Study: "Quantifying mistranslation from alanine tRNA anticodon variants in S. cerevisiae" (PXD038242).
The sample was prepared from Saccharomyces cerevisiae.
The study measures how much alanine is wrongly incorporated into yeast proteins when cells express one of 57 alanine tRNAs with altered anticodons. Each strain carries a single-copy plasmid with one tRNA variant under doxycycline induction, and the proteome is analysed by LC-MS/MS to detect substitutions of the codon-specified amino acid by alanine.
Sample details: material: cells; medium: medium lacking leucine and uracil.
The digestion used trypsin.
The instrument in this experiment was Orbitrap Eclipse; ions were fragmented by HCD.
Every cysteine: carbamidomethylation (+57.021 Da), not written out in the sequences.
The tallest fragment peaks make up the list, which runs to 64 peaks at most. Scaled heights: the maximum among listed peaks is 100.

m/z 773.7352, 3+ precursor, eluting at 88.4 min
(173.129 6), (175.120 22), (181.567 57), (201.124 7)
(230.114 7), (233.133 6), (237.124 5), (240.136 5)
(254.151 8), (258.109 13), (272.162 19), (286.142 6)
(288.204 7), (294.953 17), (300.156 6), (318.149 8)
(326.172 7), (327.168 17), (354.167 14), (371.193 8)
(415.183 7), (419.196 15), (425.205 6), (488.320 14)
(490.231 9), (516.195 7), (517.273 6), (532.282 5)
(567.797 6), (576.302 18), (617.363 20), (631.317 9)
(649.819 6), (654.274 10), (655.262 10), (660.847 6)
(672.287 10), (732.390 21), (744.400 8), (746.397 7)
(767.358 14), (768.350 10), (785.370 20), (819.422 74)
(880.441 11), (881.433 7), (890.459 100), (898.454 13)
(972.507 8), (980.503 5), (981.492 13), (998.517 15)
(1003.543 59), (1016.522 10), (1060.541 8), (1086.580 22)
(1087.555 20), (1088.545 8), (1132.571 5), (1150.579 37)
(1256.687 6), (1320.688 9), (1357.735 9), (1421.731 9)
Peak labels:
- 173.129: int SL-CO
- 175.120: y1
- 201.124: int SL
- 230.114: a2
- 254.151: int TK[+42.0106]-H2O
- 258.109: b2
- 272.162: int TK[+42.0106]
- 288.204: y2
- 300.156: int LAD
- 318.149: int K[+42.0106]M[+15.9949]
- 354.167: b3-NH3
- 371.193: b3
- 415.183: int LADD
- 419.196: int TK[+42.0106]M[+15.9949]
- 425.205: b4-NH3
- 488.320: y4
- 532.282: int ITK[+42.0106]M[+15.9949]
- 576.302: b10-H2O++
- 617.363: y5
- 649.819: b11-H2O++
- 654.274: b6-H2O
- 655.262: b6-NH3
- 660.847: y11++
- 672.287: b6
- 732.390: y6
- 767.358: b7-H2O
- 768.350: b7-NH3
- 785.370: b7
- 819.422: y7
- 880.441: b8-H2O
- 881.433: b8-NH3
- 890.459: y8
- 898.454: b8
- 981.492: b9-H2O
- 1003.543: y9
- 1086.580: y10-CH4SO
- 1087.555: y19-NH3++
- 1132.571: y10-H2O
- 1150.579: y10
- 1256.687: y11-CH4SO
- 1320.688: y11
- 1357.735: y12-CH4SO
- 1421.731: y12
Proposed sequence: QELADDLITK[+42.0106]M[+15.9949]LASDESLLR (0.99)
PTMs: acetylation on K10 and oxidation on M11; Calculated monoisotopic mass: 2318.1675 Da; Precursor mass error: +7.0 ppm; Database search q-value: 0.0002; Protein match: 26S proteasome regulatory subunit RPN2 (RPN2, P32565); Neutral mass: 2318.184 Da; Order not fixed by the main ion series: Q1-E2, A4-D6, S17-L18